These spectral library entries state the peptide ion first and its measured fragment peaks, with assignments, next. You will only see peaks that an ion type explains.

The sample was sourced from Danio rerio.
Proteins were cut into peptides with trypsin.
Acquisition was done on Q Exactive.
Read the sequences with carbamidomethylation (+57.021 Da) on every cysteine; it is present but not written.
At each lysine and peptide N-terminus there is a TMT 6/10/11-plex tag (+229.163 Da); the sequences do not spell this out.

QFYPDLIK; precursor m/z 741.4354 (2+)
136.08 (rel. 12) [immonium Y];
230.17 (rel. 100) [whole tag];
330.23 (rel. 13) [a1];
358.23 (rel. 60) [b1];
376.28 (rel. 60) [y1];
505.30 (rel. 34) [b2];
602.44 (rel. 33) [y3];
668.36 (rel. 12) [b3];
814.52 (rel. 39) [y5];
880.44 (rel. 13) [b5]
Chance of being right: 0.99

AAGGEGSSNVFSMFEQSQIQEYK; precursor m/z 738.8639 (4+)
101.07 (rel. 16) [immonium Q];
102.06 (rel. 12) [immonium E];
104.05 (rel. 15) [immonium M];
120.08 (rel. 87) [immonium F];
136.08 (rel. 11) [immonium Y];
216.10 (rel. 15) [internal QS];
230.17 (rel. 78) [whole tag];
277.12 (rel. 16) [internal FE];
372.24 (rel. 11) [b2];
376.28 (rel. 100) [y1];
486.29 (rel. 46) [b4];
539.34 (rel. 90) [y2];
615.33 (rel. 68) [b5];
668.38 (rel. 62) [y3];
672.35 (rel. 43) [b6];
759.39 (rel. 33) [b7];
779.41 (rel. 30) [y4-NH3];
796.44 (rel. 68) [y4];
828.41 (rel. 20) [b8-H2O];
846.41 (rel. 16) [b8];
960.46 (rel. 68) [b9];
1059.53 (rel. 14) [b10]
Chance of being right: 0.99